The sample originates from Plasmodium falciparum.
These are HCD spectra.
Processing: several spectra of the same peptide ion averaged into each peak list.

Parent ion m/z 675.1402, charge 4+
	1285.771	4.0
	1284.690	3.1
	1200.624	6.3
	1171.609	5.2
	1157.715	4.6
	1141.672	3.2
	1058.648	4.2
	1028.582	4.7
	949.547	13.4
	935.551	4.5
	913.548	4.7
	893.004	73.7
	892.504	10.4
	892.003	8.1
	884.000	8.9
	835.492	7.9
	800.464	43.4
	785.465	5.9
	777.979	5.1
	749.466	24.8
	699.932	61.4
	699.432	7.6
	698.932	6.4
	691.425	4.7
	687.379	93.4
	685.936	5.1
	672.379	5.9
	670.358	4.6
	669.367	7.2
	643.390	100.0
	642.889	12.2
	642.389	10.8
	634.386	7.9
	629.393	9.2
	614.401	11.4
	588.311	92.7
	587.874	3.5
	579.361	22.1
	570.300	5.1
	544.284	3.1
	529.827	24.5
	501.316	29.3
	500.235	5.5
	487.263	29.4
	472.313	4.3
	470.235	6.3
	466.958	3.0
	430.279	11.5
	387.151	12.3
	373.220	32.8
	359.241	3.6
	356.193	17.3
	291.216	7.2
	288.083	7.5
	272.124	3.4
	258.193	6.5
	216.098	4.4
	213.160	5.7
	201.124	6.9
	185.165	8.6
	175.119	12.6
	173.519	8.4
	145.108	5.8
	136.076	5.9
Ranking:
#1 [iTRAQ4plex]-LTAAIGK[iTRAQ4plex]DVQIVGDDLLVTNPTR (0.99)
Intensity explained: 86%
Protein match: Enolase (ENO, Q8IJN7)
Taxon: Plasmodium falciparum
Peak assignments: 145.108: tag ion | 175.119: y1 | 185.165: internal IV-CO | 201.124: internal VT | 213.160: internal IV | 216.098: internal TN | 258.193: b1 | 272.124: internal VGD | 288.083: internal GDD | 356.193: y3-NH3 | 359.241: b2 | 373.220: y3 | 387.151: internal VGDD | 430.279: b3 | 470.235: y4-NH3 | 472.313: b7++ | 487.263: y4 | 501.316: b4 | 529.827: b8++ | 570.300: y5-H2O | 579.361: b9++ | 588.311: y5 | 614.401: b5 | 634.386: b10-H2O++ | 643.390: b10++ | 669.367: y6-H2O | 670.358: y6-NH3 | 687.379: y6 | 691.425: b11-NH3++ | 699.932: b11++ | 749.466: b12++ | 777.979: b13++ | 800.464: y7 | 835.492: b14++ | 884.000: b15-H2O++ | 893.004: b15++ | 913.548: y8 | 949.547: b16++ | 1028.582: y9 | 1058.648: b8 | 1157.715: b9 | 1200.624: y11 | 1285.771: b10